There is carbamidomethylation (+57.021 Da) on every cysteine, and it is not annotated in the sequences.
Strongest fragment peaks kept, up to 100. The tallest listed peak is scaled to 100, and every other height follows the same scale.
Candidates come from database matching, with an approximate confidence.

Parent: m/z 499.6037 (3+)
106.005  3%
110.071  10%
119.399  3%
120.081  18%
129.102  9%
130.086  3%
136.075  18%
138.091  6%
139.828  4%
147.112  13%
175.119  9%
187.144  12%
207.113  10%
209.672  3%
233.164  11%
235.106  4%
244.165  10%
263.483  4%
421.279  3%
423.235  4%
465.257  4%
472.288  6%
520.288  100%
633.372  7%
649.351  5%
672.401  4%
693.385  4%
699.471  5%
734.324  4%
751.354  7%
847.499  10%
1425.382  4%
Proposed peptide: NNANHVTILPFTR (very high)
Precursor error: -0.2 ppm
Bonds covered: 6 of 12
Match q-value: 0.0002
Protein's organism: Flavobacterium johnsoniae
Precursor neutral mass: 1495.789 Da
Annotated peaks:
y1	175.119
y3	423.235
y4	520.288
y5	633.372
y7	847.499
b7	751.354
b7-NH3	734.324
H immonium	110.071
F immonium	120.081

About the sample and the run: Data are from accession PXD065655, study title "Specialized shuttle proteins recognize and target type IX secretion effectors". In terms of species, the sample is from Flavobacterium johnsoniae. Sample details: strain: CJ1827 (streptomycin-resistant derivative of ATCC 17061); material: cell lysate; medium: Casitone Yeast Extract (CYE); extract: anti-GFP co-immunoprecipitation after DSSO cross-linking. Digestion protease: trypsin. Data acquired on Q Exactive Plus. Note that fragments of known charge are reported as if singly charged.